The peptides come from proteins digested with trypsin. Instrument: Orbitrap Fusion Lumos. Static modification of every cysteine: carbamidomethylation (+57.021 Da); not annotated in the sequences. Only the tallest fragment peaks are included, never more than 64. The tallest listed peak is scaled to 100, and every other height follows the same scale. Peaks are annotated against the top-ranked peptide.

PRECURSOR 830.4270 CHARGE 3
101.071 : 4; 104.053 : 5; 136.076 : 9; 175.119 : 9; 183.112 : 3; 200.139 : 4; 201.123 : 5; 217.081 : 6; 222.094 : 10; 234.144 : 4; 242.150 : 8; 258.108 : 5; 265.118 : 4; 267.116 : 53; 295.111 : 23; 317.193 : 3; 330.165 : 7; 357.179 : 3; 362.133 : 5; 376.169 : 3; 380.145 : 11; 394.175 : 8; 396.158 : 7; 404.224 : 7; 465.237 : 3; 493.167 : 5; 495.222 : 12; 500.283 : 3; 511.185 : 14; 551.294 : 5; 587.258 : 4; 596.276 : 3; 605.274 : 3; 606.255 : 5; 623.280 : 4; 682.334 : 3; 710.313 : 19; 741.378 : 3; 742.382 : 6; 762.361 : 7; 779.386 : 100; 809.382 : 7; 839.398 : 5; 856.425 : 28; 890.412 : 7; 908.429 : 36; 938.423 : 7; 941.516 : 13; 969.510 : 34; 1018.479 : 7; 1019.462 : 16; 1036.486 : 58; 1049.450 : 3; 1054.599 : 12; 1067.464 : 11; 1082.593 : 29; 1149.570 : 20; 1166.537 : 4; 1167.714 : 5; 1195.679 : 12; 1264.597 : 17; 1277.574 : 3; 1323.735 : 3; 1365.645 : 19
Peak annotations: 234.144 [y(2)+] | 394.175 [y(3)+] | 495.222 [y(4)+] | 623.280 [y(5)+] | 710.313 [y(6)+] | 809.382 [y(7)+] | 938.423 [y(8)+] | 1067.464 [y(9)+] | 1166.537 [y(10)+] | 500.283 [b(4)+] | 742.382 [b(6)+] | 856.425 [b(7)+] | 969.510 [b(8)+] | 1082.593 [b(9)+] | 1195.679 [b(10)+] | 1323.735 [b(11)+] | 605.274 [y(5)-H2O+] | 606.255 [y(5)-NH3+] | 1049.450 [y(9)-H2O+] | 1277.574 [y(11)-NH3+] | 839.398 [b(7)-NH3+] | 941.516 [a(8)+] | 1054.599 [a(9)+] | 357.179 [internal-LEN] | 101.071 [immonium Q]
Interpretation: TRLENQNLLIQVEEVSQTCSK
Estimated confidence: 0.99
Modified residues: only the fixed ones
Chemical formula: C103H177N31O38S
Error: +0.0 ppm
Bonds covered: 15 of 20
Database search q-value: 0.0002
Observed mass: 2488.259 Da
Order not fixed by the main ion series: T1-E4, N5-Q6, S20-K21